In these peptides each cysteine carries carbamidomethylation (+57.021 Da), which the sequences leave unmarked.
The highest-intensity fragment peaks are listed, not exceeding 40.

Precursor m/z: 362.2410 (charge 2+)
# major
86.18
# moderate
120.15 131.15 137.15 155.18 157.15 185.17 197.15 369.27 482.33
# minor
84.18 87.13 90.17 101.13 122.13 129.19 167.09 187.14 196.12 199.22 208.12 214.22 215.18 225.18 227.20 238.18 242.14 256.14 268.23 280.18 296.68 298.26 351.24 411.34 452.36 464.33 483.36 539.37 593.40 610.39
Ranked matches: {"IGAAILR[Label:13C(6)15N(4)]": "secure, 99%"}
PTMs: a heavy SILAC label on R7
Formula: C26[13C]6H60N6[15N]4O8
Precursor mass error: -0.5 ppm
Protein: Olfactory receptor 1B1 (OR1B1, Q8NGR6)
Residues: 226-232
Species: Homo sapiens
Residues the ladder does not order: G2-A3
Ion assignments:
- y1-H2O, 167.09
- y1, 185.17
- a3, 214.22
- b3, 242.14
- y2-H2O, 280.18
- y2, 298.26
- y3, 411.34
- y4-H2O, 464.33
- y4, 482.33
- y4+i, 483.36
- b6, 539.37
- y6-NH3, 593.40
- y6, 610.39

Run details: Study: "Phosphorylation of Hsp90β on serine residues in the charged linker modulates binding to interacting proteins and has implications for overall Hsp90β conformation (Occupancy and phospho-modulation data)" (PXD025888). Source organism: Homo sapiens. The experiment used Orbitrap Fusion as its mass spectrometer. Fragment tolerance: 0.5 m/z.